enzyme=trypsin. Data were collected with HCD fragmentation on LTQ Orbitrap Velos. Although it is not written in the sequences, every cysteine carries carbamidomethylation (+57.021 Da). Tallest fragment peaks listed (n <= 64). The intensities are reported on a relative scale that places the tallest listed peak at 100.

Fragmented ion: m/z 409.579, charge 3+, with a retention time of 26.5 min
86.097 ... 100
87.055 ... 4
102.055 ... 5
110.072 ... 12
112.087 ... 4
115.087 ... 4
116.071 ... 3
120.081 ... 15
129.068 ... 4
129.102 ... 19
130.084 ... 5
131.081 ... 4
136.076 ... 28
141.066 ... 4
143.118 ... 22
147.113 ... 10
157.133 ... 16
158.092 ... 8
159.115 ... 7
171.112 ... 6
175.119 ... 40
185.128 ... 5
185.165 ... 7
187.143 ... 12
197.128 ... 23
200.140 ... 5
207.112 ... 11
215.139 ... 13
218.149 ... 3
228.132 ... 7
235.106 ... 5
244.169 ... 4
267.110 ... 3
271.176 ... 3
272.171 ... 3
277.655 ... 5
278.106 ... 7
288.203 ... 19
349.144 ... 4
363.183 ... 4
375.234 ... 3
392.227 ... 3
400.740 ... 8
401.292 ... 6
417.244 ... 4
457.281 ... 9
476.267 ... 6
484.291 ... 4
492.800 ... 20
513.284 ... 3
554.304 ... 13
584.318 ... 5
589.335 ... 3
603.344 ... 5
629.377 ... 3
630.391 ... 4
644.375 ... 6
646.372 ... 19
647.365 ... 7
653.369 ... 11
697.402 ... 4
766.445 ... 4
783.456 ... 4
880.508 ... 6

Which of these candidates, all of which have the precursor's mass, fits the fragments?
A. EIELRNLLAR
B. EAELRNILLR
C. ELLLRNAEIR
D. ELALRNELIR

Best fit: D

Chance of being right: 0.99
Peaks accounted for: imm(L/I) (86.097) | imm(N) (87.055) | a1 (102.055) | imm(R-NH3) (112.087) | LA-CO internal (157.133) | y1-NH3 (158.092) | y1 (175.119) | LA internal (185.128) | a2 (215.139) | y2-NH3 (271.176) | y2 (288.203) | y6-NH3^2 (392.227) | y6^2 (400.740) | y3 (401.292) | y7^2 (457.281) | y8-NH3^2 (484.291) | y8^2 (492.800) | y5 (644.375) | b6 (697.402) | y6-NH3 (783.456)